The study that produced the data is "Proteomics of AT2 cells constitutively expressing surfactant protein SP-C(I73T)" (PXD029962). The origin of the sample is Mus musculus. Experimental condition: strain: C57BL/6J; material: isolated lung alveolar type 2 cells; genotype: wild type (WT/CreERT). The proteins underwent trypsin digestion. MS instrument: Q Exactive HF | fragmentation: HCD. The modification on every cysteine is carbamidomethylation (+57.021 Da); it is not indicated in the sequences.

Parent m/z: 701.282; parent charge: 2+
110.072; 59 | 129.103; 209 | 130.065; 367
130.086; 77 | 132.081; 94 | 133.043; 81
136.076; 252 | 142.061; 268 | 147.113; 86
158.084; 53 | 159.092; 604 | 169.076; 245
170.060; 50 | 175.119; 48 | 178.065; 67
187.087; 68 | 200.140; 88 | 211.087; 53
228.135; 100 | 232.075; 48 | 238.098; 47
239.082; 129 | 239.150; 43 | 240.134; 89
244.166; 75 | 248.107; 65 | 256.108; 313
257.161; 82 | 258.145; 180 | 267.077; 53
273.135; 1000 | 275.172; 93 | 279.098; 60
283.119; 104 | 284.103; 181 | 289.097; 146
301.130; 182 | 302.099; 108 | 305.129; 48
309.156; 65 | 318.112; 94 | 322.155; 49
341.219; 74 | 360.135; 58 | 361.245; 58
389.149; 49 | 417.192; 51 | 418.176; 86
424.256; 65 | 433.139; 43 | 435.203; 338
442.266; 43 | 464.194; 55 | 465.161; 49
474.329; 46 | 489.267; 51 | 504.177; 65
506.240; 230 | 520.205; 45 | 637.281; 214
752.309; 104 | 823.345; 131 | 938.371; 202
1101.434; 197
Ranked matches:
1. NWYDADMACQK [firm, 99%]
Modified residues: only the fixed ones
Monoisotopic mass: 1400.5489 Da
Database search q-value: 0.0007
Protein: Regenerating islet-derived protein 3-gamma (Reg3g, O09049)
Residues: 60-70
Taxon: Mus musculus
Measured neutral mass: 1400.549 Da
Order not fixed by the main ion series: N1-W2
Annotation: 147.11 = y1, 275.17 = y2, 435.20 = y3, 506.24 = y4, 637.28 = y5, 752.31 = y6, 823.35 = y7, 938.37 = y8, 1101.43 = y9, 301.13 = b2, 464.19 = b3, 129.10 = y1-H2O, 130.09 = y1-NH3, 257.16 = y2-H2O, 258.15 = y2-NH3, 417.19 = y3-H2O, 418.18 = y3-NH3, 283.12 = b2-H2O, 284.10 = b2-NH3, 273.14 = a2, 232.08 = int. AC, 279.10 = int. YD, 289.10 = int. CQ, 302.10 = int. DAD, 318.11 = int. ADM, 360.14 = int. ACQ, 389.15 = int. ADMA, 433.14 = int. DADM, 465.16 = int. YDAD, 133.04 = imm C(cam), 136.08 = imm Y, 159.09 = imm W